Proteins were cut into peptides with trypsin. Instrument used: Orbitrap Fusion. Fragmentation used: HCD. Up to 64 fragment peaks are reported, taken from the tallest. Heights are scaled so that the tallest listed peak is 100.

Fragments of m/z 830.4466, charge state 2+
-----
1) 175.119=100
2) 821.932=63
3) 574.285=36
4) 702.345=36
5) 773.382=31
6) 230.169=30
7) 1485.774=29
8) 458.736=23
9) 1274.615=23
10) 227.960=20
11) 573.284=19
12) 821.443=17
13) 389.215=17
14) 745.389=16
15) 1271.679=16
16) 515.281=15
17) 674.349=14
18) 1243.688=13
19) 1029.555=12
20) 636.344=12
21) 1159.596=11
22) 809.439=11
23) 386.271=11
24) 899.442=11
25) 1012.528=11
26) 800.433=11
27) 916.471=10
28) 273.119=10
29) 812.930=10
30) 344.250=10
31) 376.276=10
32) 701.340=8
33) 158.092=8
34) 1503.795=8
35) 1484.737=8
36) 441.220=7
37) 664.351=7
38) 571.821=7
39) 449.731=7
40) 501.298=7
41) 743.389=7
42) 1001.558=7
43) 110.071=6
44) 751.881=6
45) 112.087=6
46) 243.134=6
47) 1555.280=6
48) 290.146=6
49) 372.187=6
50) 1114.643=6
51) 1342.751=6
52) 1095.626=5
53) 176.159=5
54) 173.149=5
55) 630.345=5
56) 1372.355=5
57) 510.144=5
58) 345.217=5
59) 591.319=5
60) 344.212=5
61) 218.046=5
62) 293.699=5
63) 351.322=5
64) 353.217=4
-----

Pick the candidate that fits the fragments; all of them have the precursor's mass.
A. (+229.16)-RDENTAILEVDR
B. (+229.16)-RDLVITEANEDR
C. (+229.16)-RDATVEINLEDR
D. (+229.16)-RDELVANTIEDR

Option A: (+229.16)-RDENTAILEVDR.

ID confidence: 0.99
Labelled peaks: 112.087 (immonium R-NH3) | 158.092 (y1-NH3+) | 175.119 (y1+) | 230.169 (whole tag) | 243.134 (int LE) | 273.119 (y2-NH3+) | 290.146 (y2+) | 372.187 (y3-NH3+) | 386.271 (b1+) | 389.215 (y3+) | 449.731 (b6-H2O++) | 458.736 (b6++) | 501.298 (b2+) | 515.281 (b7++) | 571.821 (b8++) | 630.345 (b3+) | 636.344 (b9++) | 743.389 (b11++) | 821.443 (parent-H2O++) | 821.932 (parent-NH3++) | 899.442 (b6-NH3+) | 916.471 (b6+) | 1001.558 (a7+) | 1012.528 (b7-NH3+) | 1029.555 (b7+) | 1159.596 (y10+) | 1243.688 (a9+) | 1271.679 (b9+) | 1274.615 (y11+) | 1485.774 (b11+)